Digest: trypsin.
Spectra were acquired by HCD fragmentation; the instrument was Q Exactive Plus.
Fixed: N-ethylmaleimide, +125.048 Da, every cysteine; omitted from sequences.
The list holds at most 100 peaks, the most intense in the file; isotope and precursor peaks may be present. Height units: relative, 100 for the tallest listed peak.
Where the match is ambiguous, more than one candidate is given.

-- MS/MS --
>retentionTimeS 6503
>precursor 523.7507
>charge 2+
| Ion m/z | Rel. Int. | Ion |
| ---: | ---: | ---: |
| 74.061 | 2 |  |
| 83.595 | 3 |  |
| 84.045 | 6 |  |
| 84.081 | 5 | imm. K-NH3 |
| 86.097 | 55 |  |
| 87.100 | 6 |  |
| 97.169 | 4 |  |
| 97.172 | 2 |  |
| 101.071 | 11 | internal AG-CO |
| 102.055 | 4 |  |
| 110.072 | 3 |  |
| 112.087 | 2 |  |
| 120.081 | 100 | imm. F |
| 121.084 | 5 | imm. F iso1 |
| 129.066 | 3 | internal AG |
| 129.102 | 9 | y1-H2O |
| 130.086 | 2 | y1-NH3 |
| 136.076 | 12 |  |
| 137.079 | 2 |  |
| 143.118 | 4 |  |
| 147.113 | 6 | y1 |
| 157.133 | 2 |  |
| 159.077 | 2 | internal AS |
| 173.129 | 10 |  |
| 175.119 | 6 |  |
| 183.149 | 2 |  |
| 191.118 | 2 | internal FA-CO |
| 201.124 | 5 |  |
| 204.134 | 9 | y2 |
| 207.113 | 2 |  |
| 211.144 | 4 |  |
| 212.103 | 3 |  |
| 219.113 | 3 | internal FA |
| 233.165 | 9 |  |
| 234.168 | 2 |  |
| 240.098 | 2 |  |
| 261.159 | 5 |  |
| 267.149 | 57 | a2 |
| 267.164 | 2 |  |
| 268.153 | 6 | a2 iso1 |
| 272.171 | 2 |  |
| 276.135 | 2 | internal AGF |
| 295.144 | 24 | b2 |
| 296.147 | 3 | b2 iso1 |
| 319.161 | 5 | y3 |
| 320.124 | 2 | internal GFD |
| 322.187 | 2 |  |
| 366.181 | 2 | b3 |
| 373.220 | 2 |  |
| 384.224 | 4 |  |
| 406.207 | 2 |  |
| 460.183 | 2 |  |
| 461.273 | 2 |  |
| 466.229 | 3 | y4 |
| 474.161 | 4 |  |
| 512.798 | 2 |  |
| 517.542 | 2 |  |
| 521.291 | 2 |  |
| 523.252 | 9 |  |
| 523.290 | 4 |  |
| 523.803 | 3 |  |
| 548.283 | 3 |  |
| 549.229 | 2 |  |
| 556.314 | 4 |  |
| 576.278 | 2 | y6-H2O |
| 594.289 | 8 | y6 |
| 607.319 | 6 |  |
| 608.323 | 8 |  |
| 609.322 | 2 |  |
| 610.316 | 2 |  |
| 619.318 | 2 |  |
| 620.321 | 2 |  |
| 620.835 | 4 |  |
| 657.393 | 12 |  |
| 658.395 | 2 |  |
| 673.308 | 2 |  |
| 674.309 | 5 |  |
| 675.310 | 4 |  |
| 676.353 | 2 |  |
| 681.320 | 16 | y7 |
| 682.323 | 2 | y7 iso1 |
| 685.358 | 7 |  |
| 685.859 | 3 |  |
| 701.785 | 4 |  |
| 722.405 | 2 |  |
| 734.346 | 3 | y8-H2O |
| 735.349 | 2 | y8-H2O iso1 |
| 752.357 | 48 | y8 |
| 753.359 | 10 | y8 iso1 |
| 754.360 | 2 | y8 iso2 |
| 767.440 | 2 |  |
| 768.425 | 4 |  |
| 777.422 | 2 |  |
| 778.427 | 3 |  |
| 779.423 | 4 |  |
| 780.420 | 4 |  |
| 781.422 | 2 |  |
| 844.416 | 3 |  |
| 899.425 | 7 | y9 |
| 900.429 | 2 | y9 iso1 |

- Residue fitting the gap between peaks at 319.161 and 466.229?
  With a residue mass of 147.068, phenylalanine (F) matches the gap of 147.068.

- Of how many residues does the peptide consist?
  It contains 10 residues.

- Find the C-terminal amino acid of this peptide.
  That is lysine (K).

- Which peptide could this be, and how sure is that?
  FFASAGFDGK
Estimated confidence: firm

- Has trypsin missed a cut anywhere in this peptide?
  None were missed.

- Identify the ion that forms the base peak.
  Peak m/z 120.081 -> imm. F: the immonium ion of phenylalanine.